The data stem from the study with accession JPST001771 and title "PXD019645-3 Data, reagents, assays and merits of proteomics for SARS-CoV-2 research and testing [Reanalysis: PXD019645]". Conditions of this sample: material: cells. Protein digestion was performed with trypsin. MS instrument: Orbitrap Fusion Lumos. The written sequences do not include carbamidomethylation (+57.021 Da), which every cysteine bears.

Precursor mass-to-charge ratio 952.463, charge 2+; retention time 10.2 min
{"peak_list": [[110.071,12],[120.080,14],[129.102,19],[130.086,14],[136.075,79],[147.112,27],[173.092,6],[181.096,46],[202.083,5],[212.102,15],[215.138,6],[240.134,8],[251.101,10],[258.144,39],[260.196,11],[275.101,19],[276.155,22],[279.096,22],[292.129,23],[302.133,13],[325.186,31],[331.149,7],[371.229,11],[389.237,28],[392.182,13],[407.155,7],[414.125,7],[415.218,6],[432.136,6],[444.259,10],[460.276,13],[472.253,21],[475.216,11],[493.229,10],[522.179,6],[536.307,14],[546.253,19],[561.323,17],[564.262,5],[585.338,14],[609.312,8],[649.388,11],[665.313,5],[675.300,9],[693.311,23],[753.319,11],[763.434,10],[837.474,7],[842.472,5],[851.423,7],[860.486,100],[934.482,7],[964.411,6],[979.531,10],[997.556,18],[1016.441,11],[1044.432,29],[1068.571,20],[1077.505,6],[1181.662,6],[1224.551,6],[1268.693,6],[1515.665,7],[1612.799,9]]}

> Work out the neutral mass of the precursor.
1902.911 Da, from (m/z − 1.00728) × 2.

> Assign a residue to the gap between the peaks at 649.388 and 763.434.
The gap comes to 114.046. The residue that fits is asparagine (N), residue mass 114.043.

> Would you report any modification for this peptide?
None to report.

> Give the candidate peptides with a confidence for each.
{"YQDDNSLAHPNLFIEK": "99%"}

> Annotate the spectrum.
y7+ at 860.486; Y immonium at 136.075; y2-H2O+ at 258.144; internal-PNL at 325.186; b9+ at 1044.432; y3+ at 389.237; y1+ at 147.112; b2+ at 292.129; y2+ at 276.155; internal-PNLF at 472.253; y9+ at 1068.571; y1-H2O+ at 129.102; b2-NH3+ at 275.101; y8+ at 997.556; internal-PN at 212.102; y4+ at 536.307; y1-NH3+ at 130.086; internal-PNLFI at 585.338; F immonium at 120.080; H immonium at 110.071; y5+ at 649.388; y3-H2O+ at 371.229; a9+ at 1016.441; y8-H2O+ at 979.531; y6+ at 763.434; y14+ at 1612.799; b13+ at 1515.665; b3+ at 407.155; y10+ at 1181.662; y11+ at 1268.693; internal-DDNS at 432.136; b4+ at 522.179; internal-NS at 202.083; y7-H2O+ at 842.472

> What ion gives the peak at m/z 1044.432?
For m/z 1044.432, the assignment is b9+: the first 9 residues (YQDDNSLAH), charge 1+.